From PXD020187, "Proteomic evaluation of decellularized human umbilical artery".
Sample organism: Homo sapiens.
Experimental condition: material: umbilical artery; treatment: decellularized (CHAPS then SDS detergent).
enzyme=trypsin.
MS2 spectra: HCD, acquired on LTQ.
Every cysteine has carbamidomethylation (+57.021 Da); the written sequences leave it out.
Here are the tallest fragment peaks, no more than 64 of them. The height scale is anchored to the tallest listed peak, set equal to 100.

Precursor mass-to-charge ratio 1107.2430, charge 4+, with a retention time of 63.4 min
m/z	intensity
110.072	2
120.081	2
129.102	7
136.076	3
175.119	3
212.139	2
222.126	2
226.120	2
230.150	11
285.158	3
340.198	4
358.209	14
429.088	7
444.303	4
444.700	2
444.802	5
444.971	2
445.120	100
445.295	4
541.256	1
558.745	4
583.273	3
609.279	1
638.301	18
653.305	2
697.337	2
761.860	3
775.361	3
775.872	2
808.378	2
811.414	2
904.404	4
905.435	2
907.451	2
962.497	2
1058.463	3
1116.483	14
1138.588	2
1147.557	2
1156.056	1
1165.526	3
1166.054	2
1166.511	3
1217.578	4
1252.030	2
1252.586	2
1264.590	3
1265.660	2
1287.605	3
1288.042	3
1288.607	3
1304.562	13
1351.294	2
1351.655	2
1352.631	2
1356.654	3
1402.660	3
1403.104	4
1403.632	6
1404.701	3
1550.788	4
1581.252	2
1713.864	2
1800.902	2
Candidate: TKQPQENTTHVEEVTEAGDSEGEQSYFVSTPDEHPGGHDR picked at isotope +1 (80%); else TKQPQENTTHVEEVTEAGDSEGEQ(+0.98)SYFVSTPDEHPGGHDR (5%)
Either deamidation, or the instrument picked a heavier isotope.
Taxon: Homo sapiens
Labelled peaks (first sequence): 110.072 -> imm H, 120.081 -> imm F, 136.076 -> imm Y, 175.119 -> y1, 212.139 -> b2-18, 226.120 -> int(QP), 230.150 -> b2, 340.198 -> b3-18, 358.209 -> b3, 541.256 -> y5, 558.745 -> y10(2+), 609.279 -> y11(2+), 638.301 -> y6, 697.337 -> b12(2+), 761.860 -> b13(2+), 775.361 -> y7, 904.404 -> y8, 1116.483 -> y10, 1147.557 -> b10-18, 1252.030 -> y23(2+), 1304.562 -> y12, 1403.632 -> y13